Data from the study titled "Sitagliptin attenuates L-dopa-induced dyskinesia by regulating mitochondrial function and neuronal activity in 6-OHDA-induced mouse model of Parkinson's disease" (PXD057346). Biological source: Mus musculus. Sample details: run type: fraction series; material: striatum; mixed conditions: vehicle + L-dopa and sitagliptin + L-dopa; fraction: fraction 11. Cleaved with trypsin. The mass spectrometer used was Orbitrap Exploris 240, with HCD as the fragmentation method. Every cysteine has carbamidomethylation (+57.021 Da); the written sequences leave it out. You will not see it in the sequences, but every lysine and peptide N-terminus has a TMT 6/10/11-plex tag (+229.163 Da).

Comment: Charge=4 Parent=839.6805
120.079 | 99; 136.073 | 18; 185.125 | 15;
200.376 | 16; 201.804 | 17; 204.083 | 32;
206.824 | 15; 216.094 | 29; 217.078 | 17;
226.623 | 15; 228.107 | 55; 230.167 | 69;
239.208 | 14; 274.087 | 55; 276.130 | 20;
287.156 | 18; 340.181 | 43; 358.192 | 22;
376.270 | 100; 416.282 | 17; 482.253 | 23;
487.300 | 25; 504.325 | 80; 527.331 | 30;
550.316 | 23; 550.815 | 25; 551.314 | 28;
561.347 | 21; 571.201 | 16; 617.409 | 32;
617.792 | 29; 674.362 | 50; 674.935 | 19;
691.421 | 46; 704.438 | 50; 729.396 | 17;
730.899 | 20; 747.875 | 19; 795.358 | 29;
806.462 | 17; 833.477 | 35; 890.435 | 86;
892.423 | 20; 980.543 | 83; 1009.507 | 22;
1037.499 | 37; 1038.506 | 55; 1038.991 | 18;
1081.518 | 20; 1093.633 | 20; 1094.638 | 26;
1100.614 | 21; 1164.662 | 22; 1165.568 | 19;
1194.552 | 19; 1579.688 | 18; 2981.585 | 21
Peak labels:
376.270,y1 +K
504.325,y2 +Q
617.409,y3 +I
704.438,y4 +S
833.477,y5 +E
980.543,y6 +F
1093.633,y7 +I
1164.662,y8 +A
527.331,b3 +SPL
674.362,b4 +M(ox)
890.435,b6 +SE
1037.499,b7 +F
487.300,y2-NH3
730.899,y11-NH3++
1009.507,a7
185.125,internal LA
216.094,internal QS
217.078,internal SE
276.130,internal FQ
340.181,internal PEL
482.253,internal PELAA
120.079,imm. F
230.167,tag ion
1094.638,y7 13C
Candidate peptides: {"SPLM(ox)SEFQSQISSNPELAAIFESIQK": "near certain"}
Monoisotopic mass: 3354.7423 Da
Intensity explained: 56%
Cleavages seen: 12 of 25
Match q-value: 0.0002
Protein's organism: Mus musculus
Order not fixed by the main ion series: S1-L3, S5-E6, Q8-A18